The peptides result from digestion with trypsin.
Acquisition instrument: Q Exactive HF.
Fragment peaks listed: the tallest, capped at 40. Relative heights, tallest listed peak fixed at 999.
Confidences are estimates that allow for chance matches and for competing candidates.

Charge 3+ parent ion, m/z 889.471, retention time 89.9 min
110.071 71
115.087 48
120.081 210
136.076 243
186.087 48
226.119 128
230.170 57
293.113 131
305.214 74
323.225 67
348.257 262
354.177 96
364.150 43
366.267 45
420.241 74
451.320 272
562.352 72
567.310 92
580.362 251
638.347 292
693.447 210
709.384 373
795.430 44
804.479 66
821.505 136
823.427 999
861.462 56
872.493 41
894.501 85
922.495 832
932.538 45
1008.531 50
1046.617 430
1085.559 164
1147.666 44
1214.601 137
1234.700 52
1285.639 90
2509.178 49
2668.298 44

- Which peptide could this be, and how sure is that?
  {"[TMTpro]-DFAANVYEAFSTPQQLEK[TMTpro]": "99%"}

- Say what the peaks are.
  {"451.320": "y1", "580.362": "y2", "693.447": "y3", "821.505": "y4", "1046.617": "y6", "1147.666": "y7", "1234.700": "y8", "420.241": "b1", "567.310": "b2", "638.347": "b3", "709.384": "b4", "823.427": "b5", "922.495": "b6", "1085.559": "b7", "1214.601": "b8", "1285.639": "b9", "562.352": "y2-H2O", "804.479": "y4-NH3", "932.538": "y5-NH3", "795.430": "a5", "894.501": "a6", "186.087": "internal-AN", "226.119": "internal-PQ", "293.113": "internal-YE", "354.177": "internal-PQQ", "364.150": "internal-YEA", "120.081": "imm F", "136.076": "imm Y", "305.214": "cleaved tag"}